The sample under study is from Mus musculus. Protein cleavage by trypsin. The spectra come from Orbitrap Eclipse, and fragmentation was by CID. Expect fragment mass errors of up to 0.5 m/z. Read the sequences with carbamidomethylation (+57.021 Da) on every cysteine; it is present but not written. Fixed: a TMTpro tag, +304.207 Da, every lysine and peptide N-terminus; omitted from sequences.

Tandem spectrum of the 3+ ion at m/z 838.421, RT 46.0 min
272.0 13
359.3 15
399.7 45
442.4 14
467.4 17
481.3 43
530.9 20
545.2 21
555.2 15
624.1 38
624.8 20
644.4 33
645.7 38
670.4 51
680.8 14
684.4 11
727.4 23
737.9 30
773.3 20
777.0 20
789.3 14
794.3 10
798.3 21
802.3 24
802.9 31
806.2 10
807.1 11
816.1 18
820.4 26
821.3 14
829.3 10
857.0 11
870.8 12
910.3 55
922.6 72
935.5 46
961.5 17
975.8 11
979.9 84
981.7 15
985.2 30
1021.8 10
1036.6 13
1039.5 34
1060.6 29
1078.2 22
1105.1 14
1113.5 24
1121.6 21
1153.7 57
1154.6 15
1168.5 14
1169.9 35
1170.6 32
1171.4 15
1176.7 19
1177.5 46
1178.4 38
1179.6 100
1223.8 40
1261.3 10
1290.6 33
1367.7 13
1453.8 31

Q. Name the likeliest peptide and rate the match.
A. HIDGAYVYHNEHEVGEAIR - 0.99

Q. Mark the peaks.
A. y3 +AIR (359.3), y5 +GE (545.2), y6 +V (644.4), y7 +E (773.3), y8 +H (910.3), y9 +E (1039.5), y10 +N (1153.7), y11 +H (1290.6), y11^2+ (645.7), y12 +Y (1453.8), y13^2+ +V (777.0), y16^2+ +GAY (922.6), y17^2+ +D (979.9), y18^2+ +I (1036.6), b1 +H (442.4), b3 +ID (670.4), b5 +GA (798.3), b5^2+ (399.7), b6 +Y (961.5), b6^2+ (481.3), b7 +V (1060.6), b7^2+ (530.9), b8 +Y (1223.8), b9^2+ +H (680.8), b10^2+ +N (737.9), b11^2+ +E (802.3), b12^2+ +H (870.8), b13^2+ +E (935.5), b13^3+ (624.1), b14^2+ +V (985.2), b16^2+ +GE (1078.2), b17^2+ +A (1113.5), b18^2+ +I (1169.9), b4 or y12^2+ (727.4), y10 isotope (1154.6)